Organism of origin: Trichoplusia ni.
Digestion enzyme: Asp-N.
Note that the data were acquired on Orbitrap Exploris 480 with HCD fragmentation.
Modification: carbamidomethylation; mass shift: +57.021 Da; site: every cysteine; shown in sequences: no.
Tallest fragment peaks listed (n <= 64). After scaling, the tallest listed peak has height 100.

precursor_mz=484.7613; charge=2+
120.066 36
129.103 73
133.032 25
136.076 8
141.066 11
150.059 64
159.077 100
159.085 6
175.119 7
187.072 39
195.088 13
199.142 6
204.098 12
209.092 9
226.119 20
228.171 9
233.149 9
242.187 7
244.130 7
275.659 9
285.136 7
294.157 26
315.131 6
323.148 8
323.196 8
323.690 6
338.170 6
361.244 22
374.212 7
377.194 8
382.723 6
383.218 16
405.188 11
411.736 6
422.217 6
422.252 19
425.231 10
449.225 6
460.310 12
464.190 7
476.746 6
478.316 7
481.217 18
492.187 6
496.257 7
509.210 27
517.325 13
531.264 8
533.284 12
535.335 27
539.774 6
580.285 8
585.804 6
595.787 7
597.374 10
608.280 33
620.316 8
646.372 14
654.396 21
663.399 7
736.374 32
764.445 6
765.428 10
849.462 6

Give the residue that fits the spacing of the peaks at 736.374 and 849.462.
The gap is 113.088, which matches leucine or isoleucine (L/I), residue mass 113.084.

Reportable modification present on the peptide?
No, there is none to report.

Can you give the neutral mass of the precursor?
967.508 Da, from (m/z − 1.00728) × 2.

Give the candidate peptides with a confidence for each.
DAQGHVKLT [99%]

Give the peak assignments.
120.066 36 y1
129.103 73 unassigned
133.032 25 unassigned
136.076 8 unassigned
141.066 11 unassigned
150.059 64 unassigned
159.077 100 a2
159.085 6 unassigned
175.119 7 unassigned
187.072 39 b2
195.088 13 internal-GH
199.142 6 unassigned
204.098 12 unassigned
209.092 9 unassigned
226.119 20 unassigned
228.171 9 internal-VK
233.149 9 y2
242.187 7 internal-KL
244.130 7 unassigned
275.659 9 unassigned
285.136 7 unassigned
294.157 26 internal-GHV
315.131 6 b3
323.148 8 internal-QGH
323.196 8 unassigned
323.690 6 unassigned
338.170 6 unassigned
361.244 22 y3
374.212 7 unassigned
377.194 8 unassigned
382.723 6 y7-H2O++
383.218 16 y7-NH3++
405.188 11 unassigned
411.736 6 unassigned
422.217 6 internal-QGHV
422.252 19 internal-GHVK
425.231 10 b8++
449.225 6 unassigned
460.310 12 y4
464.190 7 unassigned
476.746 6 unassigned
478.316 7 internal-HVKL
481.217 18 a5
492.187 6 b5-NH3
496.257 7 unassigned
509.210 27 b5
517.325 13 unassigned
531.264 8 unassigned
533.284 12 unassigned
535.335 27 unassigned
539.774 6 unassigned
580.285 8 a6
585.804 6 unassigned
595.787 7 unassigned
597.374 10 y5
608.280 33 b6
620.316 8 unassigned
646.372 14 unassigned
654.396 21 y6
663.399 7 unassigned
736.374 32 b7
764.445 6 y7-H2O
765.428 10 y7-NH3
849.462 6 b8